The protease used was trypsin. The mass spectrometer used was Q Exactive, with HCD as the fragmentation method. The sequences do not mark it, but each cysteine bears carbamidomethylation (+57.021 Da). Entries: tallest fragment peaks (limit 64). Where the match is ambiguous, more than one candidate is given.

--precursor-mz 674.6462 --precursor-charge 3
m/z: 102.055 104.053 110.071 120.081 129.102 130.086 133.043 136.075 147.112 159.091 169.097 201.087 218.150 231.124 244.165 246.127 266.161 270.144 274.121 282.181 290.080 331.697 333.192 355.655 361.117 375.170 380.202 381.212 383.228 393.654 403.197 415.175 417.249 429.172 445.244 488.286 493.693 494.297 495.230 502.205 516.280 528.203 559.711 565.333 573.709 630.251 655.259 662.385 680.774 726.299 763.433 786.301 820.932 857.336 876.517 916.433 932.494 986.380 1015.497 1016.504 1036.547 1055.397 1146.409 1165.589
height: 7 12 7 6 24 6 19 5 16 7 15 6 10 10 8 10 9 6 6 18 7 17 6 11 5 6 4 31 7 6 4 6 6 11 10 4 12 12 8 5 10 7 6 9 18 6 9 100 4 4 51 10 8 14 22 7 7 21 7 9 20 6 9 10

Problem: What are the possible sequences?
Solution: KHNN(deam)CMAECLTPAIYAK - fairly high, 85% / KHN(deam)NCMAECLTPAIYAK - very low, 10%
Too few site-determining ions to place the modification firmly.

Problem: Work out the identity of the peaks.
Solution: 102.055 immonium E; 104.053 immonium M; 110.071 immonium H; 129.102 y1-H2O; 130.086 y1-NH3; 133.043 immonium C(cam); 136.075 immonium Y; 147.112 y1; 169.097 internal PA; 201.087 internal AE; 218.150 y2; 246.127 internal CL-CO; 266.161 b2; 270.144 internal TPA; 274.121 internal CL; 282.181 internal PAI; 290.080 internal EC; 331.697 y6 2+; 361.117 internal AEC; 375.170 internal CLT; 380.202 b3; 381.212 y3; 383.228 internal LTPA; 393.654 b6 2+; 429.172 b7 2+; 445.244 internal PAIY; 493.693 b8 2+; 494.297 y4; 495.230 b4; 516.280 internal PAIYA; 565.333 y5; 573.709 b9 2+; 630.251 b10 2+; 655.259 b5; 662.385 y6; 680.774 b11 2+; 763.433 y7; 786.301 b6; 857.336 b7; 876.517 y8; 986.380 b8; 1036.547 y9; 1146.409 b9; 1165.589 y10